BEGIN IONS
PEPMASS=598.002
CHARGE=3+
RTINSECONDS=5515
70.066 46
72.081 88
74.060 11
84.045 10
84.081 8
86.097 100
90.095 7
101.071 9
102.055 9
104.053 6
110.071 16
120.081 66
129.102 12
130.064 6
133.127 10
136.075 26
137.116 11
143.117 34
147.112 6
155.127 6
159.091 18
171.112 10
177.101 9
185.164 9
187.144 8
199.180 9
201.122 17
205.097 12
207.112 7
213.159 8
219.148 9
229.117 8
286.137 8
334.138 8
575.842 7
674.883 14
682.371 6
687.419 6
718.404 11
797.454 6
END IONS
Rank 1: AVWSPTHVQVTVLQAR
Probability correct: 90%
Monoisotopic mass: 1790.9792 Da
Backbone bonds with an ion: 5 of 15
From protein: Rab11 family-interacting protein 1 (RAB11FIP1, Q6WKZ4)
Position in protein: 13-28
Species: Homo sapiens
Fragment assignments:
P immonium: 70.066
V immonium: 72.081
T immonium: 74.060
Q-NH3 immonium: 84.045
L/I immonium: 86.097
Q immonium: 101.071
H immonium: 110.071
a2: 143.117
W immonium: 159.091
b2: 171.112
int VL-CO: 185.164
int VT: 201.122
int VL: 213.159
int SPT: 286.137
y10^2: 575.842
y12^2: 674.883
y6: 687.419
y13^2: 718.404

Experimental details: The material is from Homo sapiens. Sample conditions: strain: U2OS; material: cells; extract: nuclear fraction; method: SILAC labelling, Q Exactive. How were the ions fragmented? By HCD.